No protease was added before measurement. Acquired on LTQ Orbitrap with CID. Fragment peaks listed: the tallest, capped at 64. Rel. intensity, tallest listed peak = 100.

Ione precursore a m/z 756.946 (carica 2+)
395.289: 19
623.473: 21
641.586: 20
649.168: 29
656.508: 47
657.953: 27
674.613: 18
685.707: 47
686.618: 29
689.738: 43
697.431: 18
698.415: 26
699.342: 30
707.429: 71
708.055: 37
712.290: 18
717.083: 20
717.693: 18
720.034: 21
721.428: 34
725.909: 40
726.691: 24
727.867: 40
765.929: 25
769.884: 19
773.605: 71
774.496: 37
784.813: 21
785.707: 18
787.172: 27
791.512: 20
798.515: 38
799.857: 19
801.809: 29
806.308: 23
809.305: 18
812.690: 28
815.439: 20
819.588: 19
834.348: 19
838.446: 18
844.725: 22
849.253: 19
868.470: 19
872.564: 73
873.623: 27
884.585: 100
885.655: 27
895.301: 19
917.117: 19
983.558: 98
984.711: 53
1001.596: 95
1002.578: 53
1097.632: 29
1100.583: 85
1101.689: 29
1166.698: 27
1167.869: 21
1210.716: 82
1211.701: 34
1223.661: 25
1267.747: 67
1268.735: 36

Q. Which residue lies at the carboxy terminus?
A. Residue: valine (V).

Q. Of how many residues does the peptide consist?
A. Length: 14 residues.

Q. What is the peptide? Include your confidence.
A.
- TPTLVEVSRNLGKV [98%]

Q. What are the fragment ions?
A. y_13-H2O²⁺ (697.43); b_13²⁺ (698.42); y_8 (872.56); b_9 (983.56); y_9 (1001.60); b_10 (1097.63); b_11 (1210.72); b_11+i (1211.70); b_12 (1267.75); b_12+i (1268.74)

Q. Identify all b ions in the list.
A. b9, b10, b11, b12 and b13.